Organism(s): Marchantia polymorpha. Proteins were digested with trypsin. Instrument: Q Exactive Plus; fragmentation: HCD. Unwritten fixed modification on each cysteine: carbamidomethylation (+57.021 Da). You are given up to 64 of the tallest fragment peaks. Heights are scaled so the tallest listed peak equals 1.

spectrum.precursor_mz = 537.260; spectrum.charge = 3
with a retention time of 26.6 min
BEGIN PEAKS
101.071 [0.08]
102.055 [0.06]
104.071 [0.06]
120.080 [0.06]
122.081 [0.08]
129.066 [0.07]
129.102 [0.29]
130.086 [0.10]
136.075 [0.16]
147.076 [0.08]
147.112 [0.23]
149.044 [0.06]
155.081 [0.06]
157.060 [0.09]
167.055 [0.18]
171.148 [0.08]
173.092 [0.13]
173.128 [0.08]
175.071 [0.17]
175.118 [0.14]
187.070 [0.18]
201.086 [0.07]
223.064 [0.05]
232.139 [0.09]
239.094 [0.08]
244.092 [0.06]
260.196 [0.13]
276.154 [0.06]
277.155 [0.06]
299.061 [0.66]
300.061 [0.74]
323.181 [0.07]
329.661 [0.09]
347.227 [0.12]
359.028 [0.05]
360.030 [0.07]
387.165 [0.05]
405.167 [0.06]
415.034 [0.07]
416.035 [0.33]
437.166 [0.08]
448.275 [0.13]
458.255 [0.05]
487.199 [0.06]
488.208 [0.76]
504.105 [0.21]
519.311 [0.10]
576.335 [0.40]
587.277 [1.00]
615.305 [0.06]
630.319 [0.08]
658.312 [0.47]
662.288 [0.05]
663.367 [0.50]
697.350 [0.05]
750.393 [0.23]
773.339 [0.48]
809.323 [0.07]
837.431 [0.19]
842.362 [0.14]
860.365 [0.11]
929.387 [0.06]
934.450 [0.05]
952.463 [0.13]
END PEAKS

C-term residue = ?
Lysine [K].

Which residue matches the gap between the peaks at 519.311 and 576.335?
The gap comes to 57.024. The residue that fits is glycine (G), residue mass 57.021.

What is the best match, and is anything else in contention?
RESDVADSSSGATSLK
P(correct): 0.99

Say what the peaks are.
147.112,y1
260.196,y2
347.227,y3
448.275,y4
519.311,y5
576.335,y6
663.367,y7
750.393,y8
837.431,y9
952.463,y10
488.208,b4
587.277,b5
658.312,b6
329.661,b6(2+)
773.339,b7
860.365,b8
129.102,y1-H2O
130.086,y1-NH3
323.181,y7-H2O(2+)
934.450,y10-H2O
842.362,b8-H2O
929.387,b9-H2O
630.319,a6
101.071,internal GA-CO
129.066,internal GA
147.076,internal SS-CO
155.081,internal AT-H2O
157.060,internal SS-H2O
173.092,internal AT
175.071,internal SS
187.070,internal AD
102.055,imm E